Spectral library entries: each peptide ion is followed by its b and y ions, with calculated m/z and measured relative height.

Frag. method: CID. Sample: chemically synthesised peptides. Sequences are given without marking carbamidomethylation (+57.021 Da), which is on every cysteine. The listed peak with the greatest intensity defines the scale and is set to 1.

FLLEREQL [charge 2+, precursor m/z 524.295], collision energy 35
[260.160,0.070] (y2)
[261.160,0.450] (b2)
[374.244,0.090] (b3)
[389.203,0.010] (y3)
[394.719,0.130] (b6^2)
[450.761,0.120] (y7^2)
[458.748,0.540] (b7^2)
[503.286,0.090] (b4)
[545.304,0.120] (y4)
[659.388,0.050] (b5)
[674.347,0.260] (y5)
[787.431,1.000] (y6)
[788.430,0.370] (b6)
[900.515,0.030] (y7)
[916.489,0.090] (b7)

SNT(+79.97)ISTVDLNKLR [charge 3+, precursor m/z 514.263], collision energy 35
[175.119,0.060] (y1)
[202.082,0.140] (b2)
[208.653,0.010] (y3^2)
[265.674,0.010] (y4^2)
[288.203,0.070] (y2)
[322.216,0.080] (y5^2)
[379.730,0.140] (y6^2)
[383.096,0.160] (b3)
[416.298,0.060] (y3)
[429.264,0.180] (y7^2)
[479.788,0.150] (y8^2)
[496.180,0.440] (b4)
[523.304,1.000] (y9^2)
[530.341,0.070] (y4)
[579.846,0.370] (y10^2)
[583.212,0.020] (b5)
[627.292,0.040] (b11^2)
[643.425,0.050] (y5)
[670.353,0.370] (y11^2)
[684.260,0.130] (b6)
[727.374,0.060] (y12^2)
[758.452,0.070] (y6)
[783.328,0.030] (b7)
[857.520,0.020] (y7)
[898.355,0.020] (b8)

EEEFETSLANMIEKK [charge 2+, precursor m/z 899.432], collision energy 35
[275.208,0.095] (y2)
[388.135,0.143] (b3)
[404.250,0.143] (y3)
[517.334,0.286] (y4)
[535.203,0.048] (b4)
[632.334,0.095] (y11^2)
[648.375,0.143] (y5)
[664.246,0.048] (b5)
[705.869,0.286] (y12^2)
[762.418,0.524] (y6)
[770.390,0.524] (y13^2)
[826.380,0.143] (b14^2)
[833.455,1.000] (y7)
[834.911,0.619] (y14^2)
[852.326,0.095] (b7)
[946.539,0.571] (y8)
[965.410,0.048] (b8)
[1033.571,0.762] (y9)
[1036.447,0.095] (b9)
[1134.619,1.000] (y10)
[1263.661,0.476] (y11)
[1281.530,0.095] (b11)
[1410.730,0.143] (y12)
[1523.657,0.095] (b13)
[1539.772,0.095] (y13)
[1651.752,0.095] (b14)

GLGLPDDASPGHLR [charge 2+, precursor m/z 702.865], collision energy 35
[228.134,0.070] (b3)
[288.203,0.020] (y2)
[341.218,0.100] (b4)
[425.262,0.010] (y3)
[426.720,0.020] (y8^2)
[482.283,0.010] (y4)
[532.760,0.780] (y10^2)
[553.298,0.020] (b6)
[579.336,0.230] (y5)
[589.302,0.070] (y11^2)
[617.812,0.170] (y12^2)
[666.368,0.120] (y6)
[668.325,0.070] (b7)
[674.354,0.010] (y13^2)
[737.405,0.140] (y7)
[739.362,0.030] (b8)
[826.394,0.070] (b9)
[852.432,0.070] (y8)
[967.459,0.040] (y9)
[1064.512,1.000] (y10)
[1117.527,0.020] (b12)
[1230.611,0.030] (b13)
[1234.617,0.010] (y12)

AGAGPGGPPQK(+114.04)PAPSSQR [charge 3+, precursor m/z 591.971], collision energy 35
[200.103,0.010] (b3)
[257.124,0.050] (b4)
[287.651,0.060] (y5^2)
[323.169,0.020] (y6^2)
[354.177,0.020] (b5)
[371.696,0.150] (y7^2)
[411.199,0.070] (b6)
[468.220,0.080] (b7)
[477.242,0.030] (y4)
[492.765,0.170] (y8^2)
[516.765,0.330] (b11^2)
[556.794,0.020] (y9^2)
[565.273,0.110] (b8)
[574.294,0.480] (y5)
[600.810,0.020] (b13^2)
[605.320,0.030] (y10^2)
[645.331,0.060] (y6)
[653.847,0.370] (y11^2)
[662.326,0.020] (b9)
[682.357,0.090] (y12^2)
[710.868,0.060] (y13^2)
[742.384,1.000] (y7)
[759.395,0.720] (y14^2)
[787.905,0.240] (y15^2)
[790.384,0.100] (b10)
[823.424,0.050] (y16^2)
[851.935,0.010] (y17^2)
[1032.522,0.070] (b11)